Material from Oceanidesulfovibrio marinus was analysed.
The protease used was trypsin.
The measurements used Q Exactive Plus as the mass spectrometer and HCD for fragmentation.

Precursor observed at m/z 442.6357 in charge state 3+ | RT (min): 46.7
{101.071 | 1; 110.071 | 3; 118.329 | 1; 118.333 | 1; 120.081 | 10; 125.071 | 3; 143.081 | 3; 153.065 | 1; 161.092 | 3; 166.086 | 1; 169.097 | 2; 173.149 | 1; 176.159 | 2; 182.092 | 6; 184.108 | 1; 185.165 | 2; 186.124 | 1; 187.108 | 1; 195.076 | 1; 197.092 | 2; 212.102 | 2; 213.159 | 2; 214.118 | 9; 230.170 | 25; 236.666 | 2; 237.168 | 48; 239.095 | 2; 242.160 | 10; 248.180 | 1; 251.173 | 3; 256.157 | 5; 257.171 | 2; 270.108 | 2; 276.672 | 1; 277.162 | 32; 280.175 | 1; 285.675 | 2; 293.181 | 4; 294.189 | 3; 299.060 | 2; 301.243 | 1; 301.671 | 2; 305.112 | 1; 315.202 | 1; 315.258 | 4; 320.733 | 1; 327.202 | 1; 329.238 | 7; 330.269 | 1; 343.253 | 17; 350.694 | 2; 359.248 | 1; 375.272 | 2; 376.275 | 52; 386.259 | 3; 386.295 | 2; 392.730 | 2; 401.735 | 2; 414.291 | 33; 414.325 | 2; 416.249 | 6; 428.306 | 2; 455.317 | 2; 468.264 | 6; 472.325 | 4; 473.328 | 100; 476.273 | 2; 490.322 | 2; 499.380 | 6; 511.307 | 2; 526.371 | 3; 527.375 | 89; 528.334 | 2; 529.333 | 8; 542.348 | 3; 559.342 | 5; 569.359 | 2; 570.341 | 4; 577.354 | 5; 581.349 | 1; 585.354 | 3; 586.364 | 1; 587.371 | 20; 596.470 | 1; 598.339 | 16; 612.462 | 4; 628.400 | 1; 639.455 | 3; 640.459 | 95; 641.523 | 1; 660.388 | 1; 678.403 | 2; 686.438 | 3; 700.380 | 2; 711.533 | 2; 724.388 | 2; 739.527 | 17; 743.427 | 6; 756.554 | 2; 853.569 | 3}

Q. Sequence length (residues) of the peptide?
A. Residue count: 8.

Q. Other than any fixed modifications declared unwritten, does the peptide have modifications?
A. Yes, the peptide carries a TMT 6/10/11-plex tag on the N-terminus and a TMT 6/10/11-plex tag on K8.

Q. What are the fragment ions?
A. {"376.275": "y1+ +K[+229.1629]", "473.328": "y2+ +P", "237.168": "y2++", "587.371": "y3+ +N", "294.189": "y3++", "686.438": "y4+ +V", "343.253": "b1+ +[+229.1629]-L", "414.291": "b2+ +A", "527.375": "b3+ +I", "640.459": "b4+ +L", "739.527": "b5+ +V", "853.569": "b6+ +N", "359.248": "y1-NH3+", "455.317": "y2-H2O+", "569.359": "y3-H2O+", "570.341": "y3-NH3+", "285.675": "y3-NH3++", "315.258": "a1+", "386.295": "a2+", "499.380": "a3+", "612.462": "a4+", "711.533": "a5+", "184.108": "internal-NP-CO", "185.165": "internal-LV-CO", "186.124": "internal-VN-CO", "212.102": "internal-NP", "213.159": "internal-LV", "214.118": "internal-VN", "327.202": "internal-LVN", "230.170": "tag ion"}

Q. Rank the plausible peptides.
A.
  [+229.1629]-LAILVNPK[+229.1629] (firm, 99%)